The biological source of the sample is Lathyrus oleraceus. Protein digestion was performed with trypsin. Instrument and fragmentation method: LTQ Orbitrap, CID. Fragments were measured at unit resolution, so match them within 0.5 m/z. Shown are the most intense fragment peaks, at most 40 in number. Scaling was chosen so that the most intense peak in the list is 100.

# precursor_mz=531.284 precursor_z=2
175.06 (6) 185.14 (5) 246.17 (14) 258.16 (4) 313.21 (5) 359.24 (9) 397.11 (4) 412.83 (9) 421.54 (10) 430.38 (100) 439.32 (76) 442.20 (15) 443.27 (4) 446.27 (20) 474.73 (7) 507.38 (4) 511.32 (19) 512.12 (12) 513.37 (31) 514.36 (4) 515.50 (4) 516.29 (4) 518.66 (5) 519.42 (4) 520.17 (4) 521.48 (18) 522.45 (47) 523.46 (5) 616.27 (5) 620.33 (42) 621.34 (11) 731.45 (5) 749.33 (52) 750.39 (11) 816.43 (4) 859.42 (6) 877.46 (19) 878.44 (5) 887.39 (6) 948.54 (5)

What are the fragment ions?
175.06 [y(1) +R]; 246.17 [y(2) +A]; 359.24 [y(3) +L]; 446.27 [y(4) +S]; 620.33 [y(6) +SS]; 749.33 [y(7) +E]; 877.46 [y(8) +Q]; 439.32 [y(8)^2]; 948.54 [y(9) +A]; 474.73 [y(9)^2]; 185.14 [b(2) +LA]; 313.21 [b(3) +Q]; 442.20 [b(4) +E]; 616.27 [b(6) +SS]; 816.43 [b(8) +SL]; 887.39 [b(9) +A]; 258.16 [y(5)-H2O^2]; 731.45 [y(7)-H2O]; 430.38 [y(8)-H2O^2]; 511.32 [b(5)-H2O]; 522.45 [precursor-H2O^2]; 443.27 [b(4)+i]; 621.34 [y(6)+i]; 750.39 [y(7)+i]; 878.44 [y(8)+i]

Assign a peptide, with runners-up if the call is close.
LAQESSSLAR (very strong)

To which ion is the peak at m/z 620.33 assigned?
The peak at m/z 620.33 belongs to y(6), i.e. the last 6 residues (SSSLAR), charge 1+.

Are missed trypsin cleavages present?
None.

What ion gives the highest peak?
Peak at m/z 430.38, assigned y(8)-H2O^2: the last 8 residues (QESSSLAR), charge 2+ after loss of water.

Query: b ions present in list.
b2, b3, b4, b6, b8 and b9.